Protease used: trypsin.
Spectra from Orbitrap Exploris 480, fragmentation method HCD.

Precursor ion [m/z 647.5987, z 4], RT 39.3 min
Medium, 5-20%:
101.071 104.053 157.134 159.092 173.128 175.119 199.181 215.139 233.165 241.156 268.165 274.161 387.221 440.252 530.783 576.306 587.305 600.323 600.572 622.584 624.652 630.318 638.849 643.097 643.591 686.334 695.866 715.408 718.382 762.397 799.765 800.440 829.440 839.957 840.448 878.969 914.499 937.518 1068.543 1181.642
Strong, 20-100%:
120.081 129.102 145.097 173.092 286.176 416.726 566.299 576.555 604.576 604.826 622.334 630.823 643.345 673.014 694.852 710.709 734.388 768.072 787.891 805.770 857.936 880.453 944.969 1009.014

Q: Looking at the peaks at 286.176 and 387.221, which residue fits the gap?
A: The observed gap, 101.045, agrees with the residue mass of threonine (T), 101.048.

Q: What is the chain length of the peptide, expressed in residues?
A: It has 23 residues.

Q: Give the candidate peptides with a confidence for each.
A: TALTAIKEGKWQEALDAVDRCIR
Probability: 99%

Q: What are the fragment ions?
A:
m/z 101.071: immonium Q
m/z 145.097: a2
m/z 159.092: immonium W
m/z 173.092: b2
m/z 175.119: y1
m/z 215.139: int(LT)
m/z 268.165: b3-18
m/z 274.161: y4(2+)
m/z 286.176: b3
m/z 387.221: b4
m/z 416.726: y7(2+)
m/z 440.252: b5-18
m/z 530.783: y9(2+)
m/z 566.299: y10(2+)
m/z 576.306: y20(4+)
m/z 576.555: y20(4+) 13C
m/z 587.305: y15(3+)
m/z 604.576: y21(4+)
m/z 604.826: y21(4+) 13C
m/z 622.334: y22(4+)
m/z 622.584: y22(4+) 13C
m/z 630.318: y16(3+)
m/z 630.823: y11(2+)
m/z 643.097: precursor-18(4+)
m/z 643.345: precursor-17(4+)
m/z 643.591: precursor-17(4+) 13C
m/z 673.014: y17(3+)
m/z 686.334: y12-17(2+)
m/z 694.852: y12(2+)
m/z 710.709: y18(3+)
m/z 734.388: y19(3+)
m/z 768.072: y20(3+)
m/z 787.891: y13(2+)
m/z 805.770: y21(3+)
m/z 829.440: y22(3+)
m/z 880.453: y15(2+)
m/z 944.969: y16(2+)
m/z 1009.014: y17(2+)